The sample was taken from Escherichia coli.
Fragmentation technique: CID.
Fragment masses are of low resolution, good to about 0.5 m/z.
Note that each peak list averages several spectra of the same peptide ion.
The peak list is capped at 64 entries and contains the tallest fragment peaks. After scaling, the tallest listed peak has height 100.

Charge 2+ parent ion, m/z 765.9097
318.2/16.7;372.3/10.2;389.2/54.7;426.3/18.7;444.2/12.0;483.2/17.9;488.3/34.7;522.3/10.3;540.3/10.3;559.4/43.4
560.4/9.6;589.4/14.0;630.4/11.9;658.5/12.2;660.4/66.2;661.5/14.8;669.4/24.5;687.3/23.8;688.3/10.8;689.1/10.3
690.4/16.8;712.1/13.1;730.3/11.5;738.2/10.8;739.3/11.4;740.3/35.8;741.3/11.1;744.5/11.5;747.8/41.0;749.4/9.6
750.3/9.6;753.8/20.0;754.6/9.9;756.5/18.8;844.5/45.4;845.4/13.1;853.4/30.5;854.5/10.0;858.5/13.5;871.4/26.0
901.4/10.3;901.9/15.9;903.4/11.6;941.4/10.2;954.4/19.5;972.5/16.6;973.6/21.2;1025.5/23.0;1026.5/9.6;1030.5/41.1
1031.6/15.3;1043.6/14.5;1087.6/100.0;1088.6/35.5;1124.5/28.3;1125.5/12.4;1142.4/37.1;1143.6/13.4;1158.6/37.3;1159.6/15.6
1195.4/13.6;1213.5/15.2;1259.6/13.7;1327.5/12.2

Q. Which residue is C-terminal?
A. Lysine, K.

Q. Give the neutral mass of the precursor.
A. Using (m/z − 1.00728) × 2, the mass is 1529.805 Da.

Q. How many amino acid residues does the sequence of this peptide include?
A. It contains 17 residues.

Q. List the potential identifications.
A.
1. TGLTAGGEALTAVANGK | 99%

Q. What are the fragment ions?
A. 318.2 (y3), 389.2 (y4), 426.3 (b5-H2O), 444.2 (b5), 483.2 (b6-H2O), 488.3 (y5), 540.3 (b7-H2O), 559.4 (y6), 560.4 (y6 M+1), 630.4 (y14++), 660.4 (y7), 661.5 (y7 M+1), 669.4 (b8-H2O), 687.3 (b8), 688.3 (b8 M+1), 740.3 (b9-H2O), 741.3 (b9-H2O M+1), 844.5 (y9), 845.4 (y9 M+1), 853.4 (b10-H2O), 854.5 (b10-H2O M+1), 871.4 (b10), 954.4 (b11-H2O), 972.5 (b11), 973.6 (y10), 1025.5 (b12-H2O), 1026.5 (b12-H2O M+1), 1030.5 (y11), 1031.6 (y11 M+1), 1043.6 (b12), 1087.6 (y12), 1088.6 (y12 M+1), 1124.5 (b13-H2O), 1125.5 (b13-H2O M+1), 1158.6 (y13), 1159.6 (y13 M+1), 1213.5 (b14), 1259.6 (y14)

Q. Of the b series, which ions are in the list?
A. b5, b8, b10, b11, b12 and b14.

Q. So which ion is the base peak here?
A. m/z 1087.6 is y12: the last 12 residues (GGEALTAVANGK), charge 1+.

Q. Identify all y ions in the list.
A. y3, y4, y5, y6, y7, y9, y10, y11, y12, y13 and y14.